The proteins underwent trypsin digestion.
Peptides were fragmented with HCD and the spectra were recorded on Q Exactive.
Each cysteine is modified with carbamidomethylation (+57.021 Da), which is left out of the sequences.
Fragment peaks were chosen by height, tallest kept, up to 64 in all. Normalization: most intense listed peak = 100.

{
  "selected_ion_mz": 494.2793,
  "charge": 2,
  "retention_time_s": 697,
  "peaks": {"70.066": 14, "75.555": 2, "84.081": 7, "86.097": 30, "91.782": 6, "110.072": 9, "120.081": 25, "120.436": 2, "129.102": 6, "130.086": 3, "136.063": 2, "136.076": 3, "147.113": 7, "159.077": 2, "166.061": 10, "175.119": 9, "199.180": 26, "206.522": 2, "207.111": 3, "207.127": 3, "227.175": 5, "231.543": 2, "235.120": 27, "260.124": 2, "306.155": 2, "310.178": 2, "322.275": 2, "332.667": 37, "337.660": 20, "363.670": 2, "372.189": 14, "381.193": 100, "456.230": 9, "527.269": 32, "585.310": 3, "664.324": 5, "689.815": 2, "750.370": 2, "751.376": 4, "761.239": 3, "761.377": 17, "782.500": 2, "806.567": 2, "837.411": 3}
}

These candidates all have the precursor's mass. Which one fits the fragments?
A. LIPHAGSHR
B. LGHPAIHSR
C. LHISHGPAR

It's A: LIPHAGSHR.

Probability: 0.98
Fragment annotation: 175.119 -> y1; 456.230 -> y4; 527.269 -> y5; 664.324 -> y6; 332.667 -> y6²⁺; 761.377 -> y7; 381.193 -> y7²⁺; 227.175 -> b2; 372.189 -> y7-H2O²⁺; 199.180 -> a2; 235.120 -> int. PH; 306.155 -> int. PHA; 70.066 -> imm(P); 86.097 -> imm(L/I); 110.072 -> imm(H)